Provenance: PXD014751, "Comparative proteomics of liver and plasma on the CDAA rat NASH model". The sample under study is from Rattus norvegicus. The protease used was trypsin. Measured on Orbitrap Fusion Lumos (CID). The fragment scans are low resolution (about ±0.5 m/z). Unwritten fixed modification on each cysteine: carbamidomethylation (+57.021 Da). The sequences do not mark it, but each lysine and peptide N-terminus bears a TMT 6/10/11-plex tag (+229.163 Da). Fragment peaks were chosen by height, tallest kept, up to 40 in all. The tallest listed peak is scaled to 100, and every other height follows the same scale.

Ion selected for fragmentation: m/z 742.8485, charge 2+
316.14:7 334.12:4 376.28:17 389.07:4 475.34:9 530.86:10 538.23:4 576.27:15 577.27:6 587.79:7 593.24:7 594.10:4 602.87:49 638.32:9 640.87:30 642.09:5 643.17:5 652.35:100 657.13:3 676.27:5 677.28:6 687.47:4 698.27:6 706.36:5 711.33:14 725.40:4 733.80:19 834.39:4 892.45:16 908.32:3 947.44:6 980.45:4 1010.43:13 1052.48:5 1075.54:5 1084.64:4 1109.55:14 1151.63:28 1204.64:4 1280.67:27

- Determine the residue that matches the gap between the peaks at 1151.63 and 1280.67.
  The residue matching the gap of 129.04 is glutamate (E), residue mass 129.04.

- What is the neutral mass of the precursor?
  1483.682 Da. Working: subtract the proton mass 1.00728 from the m/z, then multiply by 2.

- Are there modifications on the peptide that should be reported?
  Nope.

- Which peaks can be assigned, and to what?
  334.12 is y2 +EW, 593.24 is y4 +CV, 908.32 is y7 +EGE, 706.36 is b4, 892.45 is b6 +GE, 1052.48 is b7 +C, 1151.63 is b8 +V, 1280.67 is b9 +E, 316.14 is y2-H2O, 733.80 is parent-H2O^2+

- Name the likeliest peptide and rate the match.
  AYLEGECVEW (0.99)

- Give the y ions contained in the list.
  y2, y4 and y7.